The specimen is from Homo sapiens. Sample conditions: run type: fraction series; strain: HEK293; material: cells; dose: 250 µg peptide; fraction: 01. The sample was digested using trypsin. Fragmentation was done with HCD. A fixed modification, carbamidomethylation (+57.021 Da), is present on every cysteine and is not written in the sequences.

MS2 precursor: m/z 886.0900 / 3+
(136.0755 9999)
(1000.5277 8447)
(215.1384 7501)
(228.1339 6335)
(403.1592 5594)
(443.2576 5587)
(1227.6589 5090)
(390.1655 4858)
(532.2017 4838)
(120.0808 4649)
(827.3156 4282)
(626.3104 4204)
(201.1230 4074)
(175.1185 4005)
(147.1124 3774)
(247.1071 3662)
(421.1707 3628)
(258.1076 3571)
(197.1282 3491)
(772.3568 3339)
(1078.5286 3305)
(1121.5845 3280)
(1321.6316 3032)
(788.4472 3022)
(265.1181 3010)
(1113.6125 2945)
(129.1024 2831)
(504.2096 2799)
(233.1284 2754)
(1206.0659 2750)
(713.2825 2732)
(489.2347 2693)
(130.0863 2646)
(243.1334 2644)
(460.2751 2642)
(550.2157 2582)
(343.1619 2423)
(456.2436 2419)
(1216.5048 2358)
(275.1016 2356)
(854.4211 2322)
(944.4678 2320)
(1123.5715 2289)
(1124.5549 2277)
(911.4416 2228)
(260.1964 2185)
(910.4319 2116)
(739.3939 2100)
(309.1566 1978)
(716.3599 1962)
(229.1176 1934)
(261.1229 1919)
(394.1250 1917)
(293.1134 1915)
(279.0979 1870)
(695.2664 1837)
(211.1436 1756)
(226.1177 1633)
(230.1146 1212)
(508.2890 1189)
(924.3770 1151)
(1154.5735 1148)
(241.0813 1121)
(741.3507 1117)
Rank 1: EYQEYNPYEVLNLDPGATVAEIK selected as M+1 (0.50); else EYQEYN[Deamidated]PYEVLNLDPGATVAEIK (0.20); else EYQEYNPYEVLN[Deamidated]LDPGATVAEIK (0.15)
From protein: Translocation protein SEC63 homolog (SEC63, Q9UGP8)
Protein positions: 99-121
Protein's organism: Homo sapiens
Identified fragments (best match):
mz,ion
147.1124,y1
260.1964,y2
460.2751,y4
788.4472,y8
443.2576,y9^2
1000.5277,y10
1113.6125,y11
1227.6589,y12
293.1134,b2
421.1707,b3
550.2157,b4
713.2825,b5
827.3156,b6
924.3770,b7
129.1024,y1-H2O
130.0863,y1-NH3
275.1016,b2-H2O
403.1592,b3-H2O
532.2017,b4-H2O
695.2664,b5-H2O
265.1181,a2
201.1230,internal-TV
215.1384,internal-EI-CO
226.1177,internal-PGA
228.1339,internal-LN
229.1176,internal-EV
230.1146,internal-GAT
233.1284,internal-PY-CO
243.1334,internal-EI
258.1076,internal-QE
261.1229,internal-PY
343.1619,internal-NLD
390.1655,internal-PYE
456.2436,internal-EVLN
489.2347,internal-PYEV
504.2096,internal-EYNP
716.3599,internal-PYEVLN
136.0755,immonium Y